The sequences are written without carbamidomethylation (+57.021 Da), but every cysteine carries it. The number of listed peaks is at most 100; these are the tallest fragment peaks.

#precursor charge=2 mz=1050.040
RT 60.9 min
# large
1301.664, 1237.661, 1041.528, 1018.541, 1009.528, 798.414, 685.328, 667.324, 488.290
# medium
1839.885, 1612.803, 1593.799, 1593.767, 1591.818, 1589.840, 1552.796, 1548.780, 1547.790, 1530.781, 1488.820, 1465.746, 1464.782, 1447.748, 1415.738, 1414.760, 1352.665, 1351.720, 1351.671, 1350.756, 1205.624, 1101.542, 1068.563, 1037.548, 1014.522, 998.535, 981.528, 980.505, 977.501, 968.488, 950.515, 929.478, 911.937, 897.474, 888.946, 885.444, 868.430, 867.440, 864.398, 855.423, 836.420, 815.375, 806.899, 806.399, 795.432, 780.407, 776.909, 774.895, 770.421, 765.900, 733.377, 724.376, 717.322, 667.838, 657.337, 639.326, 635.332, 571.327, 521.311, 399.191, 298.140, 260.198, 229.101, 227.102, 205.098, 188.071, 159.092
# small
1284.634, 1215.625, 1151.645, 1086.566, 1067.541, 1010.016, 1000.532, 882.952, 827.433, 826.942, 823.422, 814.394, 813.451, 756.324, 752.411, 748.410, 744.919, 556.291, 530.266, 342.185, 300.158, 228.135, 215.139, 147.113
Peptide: EIGFTHISLSHELM[+15.9949]PMIK
Confidence in the match: confident
Chemical formula: C94H151N23O27S2 | Protein: 5-oxoprolinase (SMACR_03136, A0A8S8ZXX1) | Location: 229-246 | Species: Sordaria macrospora | Measured neutral mass: 2098.065 Da | Residues whose order the peaks leave open: E1-G3, T5-H6, H11-E12, P15-M16
Marked peaks: 147.113 y(1)+, 215.139 a(2)+, 260.198 y(2)+, 300.158 b(3)+, 342.185 int(PMI), 488.290 y(4)+, 530.266 b(5)-H2O+, 571.327 y(5)-CH4SO+, 635.332 y(5)+, 657.337 a(6)+, 667.324 b(6)-H2O+, 685.328 b(6)+, 748.410 y(6)+, 770.421 a(7)+, 780.407 b(7)-H2O+, 798.414 b(7)+, 806.399 b(14)++, 826.942 y(14)++, 867.440 b(8)-H2O+, 885.444 b(8)+, 950.515 y(8)-CH4SO+, 980.505 b(9)-H2O+, 998.535 b(9)+, 1014.522 y(8)+, 1037.548 y(9)-CH4SO+, 1041.528 p-NH3++, 1067.541 b(10)-H2O+, 1101.542 y(9)+, 1237.661 y(11)-CH4SO+, 1284.634 y(11)-NH3+, 1301.664 y(11)+, 1350.756 y(12)-CH4SO+, 1351.671 b(12)+, 1414.760 y(12)+, 1547.790 b(14)-CH4SO+, 1593.767 b(14)-H2O+, 1839.885 b(16)+

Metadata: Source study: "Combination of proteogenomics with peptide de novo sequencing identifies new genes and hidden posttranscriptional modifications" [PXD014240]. The biological material was derived from Sordaria macrospora. Recorded for this sample: strain: R19027 (wild type); genotype: wild type; genome: PRJNA391581; material: mycelium; time: 7 days; medium: BMM liquid medium; method: trypsin digestion, pH 8. The peptides result from digestion with trypsin.